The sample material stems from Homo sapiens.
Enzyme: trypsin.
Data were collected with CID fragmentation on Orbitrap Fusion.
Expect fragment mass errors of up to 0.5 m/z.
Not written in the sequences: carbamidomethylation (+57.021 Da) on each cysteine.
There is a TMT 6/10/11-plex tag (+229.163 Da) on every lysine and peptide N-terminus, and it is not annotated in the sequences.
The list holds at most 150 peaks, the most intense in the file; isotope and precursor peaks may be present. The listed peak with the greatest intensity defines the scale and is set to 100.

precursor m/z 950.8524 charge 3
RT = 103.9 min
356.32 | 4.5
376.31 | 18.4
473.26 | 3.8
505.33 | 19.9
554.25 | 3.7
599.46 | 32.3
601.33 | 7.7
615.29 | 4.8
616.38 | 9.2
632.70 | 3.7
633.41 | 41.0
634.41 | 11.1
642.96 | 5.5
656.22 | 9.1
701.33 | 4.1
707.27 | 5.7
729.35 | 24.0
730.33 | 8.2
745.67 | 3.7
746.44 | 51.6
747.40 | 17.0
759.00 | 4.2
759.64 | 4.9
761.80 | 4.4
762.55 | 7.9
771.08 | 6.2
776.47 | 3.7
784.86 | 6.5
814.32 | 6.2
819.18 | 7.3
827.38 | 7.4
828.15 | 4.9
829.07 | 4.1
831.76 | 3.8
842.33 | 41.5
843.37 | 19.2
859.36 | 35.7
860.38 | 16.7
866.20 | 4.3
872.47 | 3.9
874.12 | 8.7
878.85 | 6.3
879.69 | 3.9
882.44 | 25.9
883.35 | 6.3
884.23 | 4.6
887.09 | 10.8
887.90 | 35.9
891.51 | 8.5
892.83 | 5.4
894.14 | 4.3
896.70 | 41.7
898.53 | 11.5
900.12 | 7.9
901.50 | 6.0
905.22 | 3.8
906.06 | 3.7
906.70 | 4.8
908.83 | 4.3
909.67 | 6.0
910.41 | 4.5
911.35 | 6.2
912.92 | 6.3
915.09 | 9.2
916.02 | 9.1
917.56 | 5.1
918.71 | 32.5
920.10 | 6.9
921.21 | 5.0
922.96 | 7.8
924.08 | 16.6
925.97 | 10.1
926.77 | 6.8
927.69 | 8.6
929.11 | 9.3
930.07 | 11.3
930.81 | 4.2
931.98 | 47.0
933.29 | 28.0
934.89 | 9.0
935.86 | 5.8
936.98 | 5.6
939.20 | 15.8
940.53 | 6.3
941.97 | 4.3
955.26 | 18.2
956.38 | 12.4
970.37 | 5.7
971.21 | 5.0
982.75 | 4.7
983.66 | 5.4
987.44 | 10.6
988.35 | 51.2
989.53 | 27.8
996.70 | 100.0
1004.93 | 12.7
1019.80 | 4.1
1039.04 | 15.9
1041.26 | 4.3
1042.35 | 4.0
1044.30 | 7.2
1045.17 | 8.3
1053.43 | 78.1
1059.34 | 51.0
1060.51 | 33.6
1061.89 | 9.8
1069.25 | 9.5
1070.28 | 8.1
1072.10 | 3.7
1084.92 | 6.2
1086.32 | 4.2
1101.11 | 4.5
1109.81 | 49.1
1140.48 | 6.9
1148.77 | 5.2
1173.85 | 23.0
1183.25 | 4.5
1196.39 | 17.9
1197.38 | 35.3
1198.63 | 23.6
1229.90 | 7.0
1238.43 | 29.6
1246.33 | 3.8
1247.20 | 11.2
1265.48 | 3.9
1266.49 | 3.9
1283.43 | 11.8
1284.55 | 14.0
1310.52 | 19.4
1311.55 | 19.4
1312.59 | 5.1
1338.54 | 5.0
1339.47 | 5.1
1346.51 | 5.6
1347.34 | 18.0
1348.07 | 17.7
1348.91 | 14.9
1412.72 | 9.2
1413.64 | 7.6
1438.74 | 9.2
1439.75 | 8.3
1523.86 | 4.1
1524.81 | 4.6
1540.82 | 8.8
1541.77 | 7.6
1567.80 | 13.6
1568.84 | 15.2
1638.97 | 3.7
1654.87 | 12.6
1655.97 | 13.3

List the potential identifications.
- ENQQIINQIQESHAEIIQEK (prob. 0.99)

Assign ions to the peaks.
376.31 -> y1; 473.26 -> b2; 505.33 -> y2; 633.41 -> y3; 634.41 -> y3 M+1; 729.35 -> b4 or y4-NH3; 746.44 -> y4; 747.40 -> y4 M+1; 827.38 -> y12++; 842.33 -> b5; 843.37 -> b5 M+1; 859.36 -> y5; 860.38 -> y5 M+1; 882.44 -> y13-H2O++; 891.51 -> y13++; 896.70 -> b13++; 931.98 -> b14++; 955.26 -> b6; 956.38 -> b6 M+1; 987.44 -> b15-H2O++; 988.35 -> y6; 989.53 -> y6 M+1; 996.70 -> b15++; 1004.93 -> y15++; 1053.43 -> b16++; 1059.34 -> y7; 1060.51 -> y7 M+1; 1061.89 -> y16++; 1069.25 -> b7; 1070.28 -> b7 M+1; 1109.81 -> b17++; 1173.85 -> b18++; 1196.39 -> y8; 1197.38 -> b8; 1283.43 -> y9; 1310.52 -> b9; 1311.55 -> b9 M+1; 1412.72 -> y10; 1413.64 -> y10 M+1; 1438.74 -> b10; 1439.75 -> b10 M+1; 1540.82 -> y11; 1541.77 -> y11 M+1; 1567.80 -> b11; 1568.84 -> b11 M+1; 1654.87 -> b12; 1655.97 -> b12 M+1

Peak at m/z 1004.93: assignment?
The identity of the m/z 1004.93 peak is y15++: the last 15 residues (INQIQESHAEIIQEK), charge 2+.

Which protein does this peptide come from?
RB1-inducible coiled-coil protein 1 (RB1CC1, Q8TDY2), residues 1020 to 1039.